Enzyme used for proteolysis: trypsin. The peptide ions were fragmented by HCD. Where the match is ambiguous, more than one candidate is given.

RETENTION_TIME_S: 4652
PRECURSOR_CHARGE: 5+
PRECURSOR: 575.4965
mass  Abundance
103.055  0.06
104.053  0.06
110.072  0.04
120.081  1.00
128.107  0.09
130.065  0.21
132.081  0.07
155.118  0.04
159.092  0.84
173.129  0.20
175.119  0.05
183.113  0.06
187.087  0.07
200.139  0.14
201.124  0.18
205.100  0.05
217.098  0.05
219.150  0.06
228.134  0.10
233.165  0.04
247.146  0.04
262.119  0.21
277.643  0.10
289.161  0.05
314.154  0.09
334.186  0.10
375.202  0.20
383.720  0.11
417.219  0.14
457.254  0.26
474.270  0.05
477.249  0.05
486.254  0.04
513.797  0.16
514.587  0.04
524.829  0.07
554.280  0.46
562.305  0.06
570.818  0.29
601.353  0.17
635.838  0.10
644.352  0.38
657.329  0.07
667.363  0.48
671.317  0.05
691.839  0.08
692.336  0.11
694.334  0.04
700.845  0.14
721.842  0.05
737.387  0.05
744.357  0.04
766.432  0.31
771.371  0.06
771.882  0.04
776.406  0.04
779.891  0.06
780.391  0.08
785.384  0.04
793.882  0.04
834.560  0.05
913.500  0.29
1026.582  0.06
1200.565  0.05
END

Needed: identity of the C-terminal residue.
R, that is, arginine.

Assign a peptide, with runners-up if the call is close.
VTMLRPKEDENSWFNLFVIHQNR
Confidence in the match: 99%

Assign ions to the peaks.
ion	m/z
y1	175.119
y2	289.161
y3	417.219
y4	554.280
y4++	277.643
y5	667.363
y5++	334.186
y6	766.432
y6++	383.720
y7	913.500
y7++	457.254
y8	1026.582
y8++	513.797
y9++	570.818
y10++	644.352
y11++	737.387
b2	201.124
b5	601.353
b11++	657.329
b12++	700.845
b13++	793.882
y6-NH3++	375.202
y9-NH3++	562.305
y10-NH3++	635.838
b2-H2O	183.113
b3-H2O	314.154
b12-H2O++	691.839
b12-NH3++	692.336
a2	173.129
int(NL-CO)	200.139
int(FV-CO)	219.150
int(NL)	228.134
int(FV)	247.146
int(FN)	262.119
int(NLFV)	474.270
M immonium	104.053
H immonium	110.072
F immonium	120.081
W immonium	159.092

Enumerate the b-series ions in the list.
b2, b5, b11, b12 and b13.

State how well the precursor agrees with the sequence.
The computed m/z is 575.4961; the error is therefore +0.6 ppm.